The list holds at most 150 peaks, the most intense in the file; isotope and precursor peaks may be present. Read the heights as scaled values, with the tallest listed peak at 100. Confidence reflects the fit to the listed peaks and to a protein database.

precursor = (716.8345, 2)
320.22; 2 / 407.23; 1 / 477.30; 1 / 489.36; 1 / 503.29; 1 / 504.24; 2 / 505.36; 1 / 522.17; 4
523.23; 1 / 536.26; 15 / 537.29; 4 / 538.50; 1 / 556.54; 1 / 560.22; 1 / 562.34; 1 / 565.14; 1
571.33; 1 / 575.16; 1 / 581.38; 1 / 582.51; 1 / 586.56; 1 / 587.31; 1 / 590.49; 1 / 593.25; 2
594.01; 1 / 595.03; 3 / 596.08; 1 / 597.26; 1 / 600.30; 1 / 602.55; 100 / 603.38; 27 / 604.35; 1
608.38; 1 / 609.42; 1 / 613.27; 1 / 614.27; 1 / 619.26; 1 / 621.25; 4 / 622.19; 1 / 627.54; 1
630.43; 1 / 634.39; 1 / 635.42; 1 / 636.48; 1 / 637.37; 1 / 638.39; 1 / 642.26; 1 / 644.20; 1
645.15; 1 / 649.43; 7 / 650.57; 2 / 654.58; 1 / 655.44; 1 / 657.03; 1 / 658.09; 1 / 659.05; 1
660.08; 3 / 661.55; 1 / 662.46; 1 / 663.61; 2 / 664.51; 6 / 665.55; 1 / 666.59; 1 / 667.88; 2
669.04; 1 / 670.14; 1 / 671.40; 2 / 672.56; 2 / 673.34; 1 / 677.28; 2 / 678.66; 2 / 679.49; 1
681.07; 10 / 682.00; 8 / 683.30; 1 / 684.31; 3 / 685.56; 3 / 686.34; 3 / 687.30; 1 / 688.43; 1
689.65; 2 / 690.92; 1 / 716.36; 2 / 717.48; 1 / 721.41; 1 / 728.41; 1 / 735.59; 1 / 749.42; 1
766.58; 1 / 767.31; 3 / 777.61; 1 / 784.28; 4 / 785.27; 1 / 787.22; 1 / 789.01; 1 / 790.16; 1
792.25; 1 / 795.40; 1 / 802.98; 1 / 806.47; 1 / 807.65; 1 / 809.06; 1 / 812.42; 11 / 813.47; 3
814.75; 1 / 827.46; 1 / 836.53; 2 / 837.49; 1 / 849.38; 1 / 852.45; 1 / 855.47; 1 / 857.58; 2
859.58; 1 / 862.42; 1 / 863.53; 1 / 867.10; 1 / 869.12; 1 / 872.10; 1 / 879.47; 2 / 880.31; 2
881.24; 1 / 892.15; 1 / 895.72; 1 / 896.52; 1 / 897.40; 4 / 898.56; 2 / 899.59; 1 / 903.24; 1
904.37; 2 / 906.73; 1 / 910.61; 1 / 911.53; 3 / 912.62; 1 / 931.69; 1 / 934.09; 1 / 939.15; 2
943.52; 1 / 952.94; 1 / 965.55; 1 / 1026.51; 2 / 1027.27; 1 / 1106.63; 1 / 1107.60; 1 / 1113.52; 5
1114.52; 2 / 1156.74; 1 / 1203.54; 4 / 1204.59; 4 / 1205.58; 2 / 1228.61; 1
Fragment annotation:
| m/z | ion |
|---|---|
| 504.24 | b4-H2O+ |
| 505.36 | b4-H2O+ isotope |
| 522.17 | b4+ |
| 523.23 | b4+ isotope |
| 536.26 | y4+ |
| 537.29 | y4+ isotope |
| 593.25 | a5+ |
| 621.25 | b5+ |
| 622.19 | b5+ isotope |
| 649.43 | y5+ |
| 650.57 | y5+ isotope |
| 767.31 | b6-NH3+ |
| 784.28 | b6+ |
| 785.27 | b6+ isotope |
| 812.42 | y6+ |
| 813.47 | y6+ isotope |
| 879.47 | b7-H2O+ |
| 897.40 | b7+ |
| 898.56 | b7+ isotope |
| 911.53 | y7+ |
| 912.62 | y7+ isotope |
| 1113.52 | y9+ |
| 1114.52 | y9+ isotope |
Candidate: (+57.02)-FDSDVYLPYEK (prob. 65%); or FD(+57.02)SDVYLPYEK (prob. 20%)
Species: Drosophila melanogaster; Precursor neutral mass: 1431.654 Da

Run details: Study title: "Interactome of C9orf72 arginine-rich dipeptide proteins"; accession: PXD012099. Sample source (organism): Drosophila melanogaster. Conditions of this sample: material: brain (adult neurons); genotype: elavGS-driven polyPR (90-100 repeats) with GSTAP tag; treatment: bait: polyPR; extract: tandem affinity purification (GSTAP). Cleavage enzyme: trypsin. The fragmentation method was CID, and the measurements were made on LTQ Orbitrap Velos. Expect fragment mass errors of up to 0.5 m/z.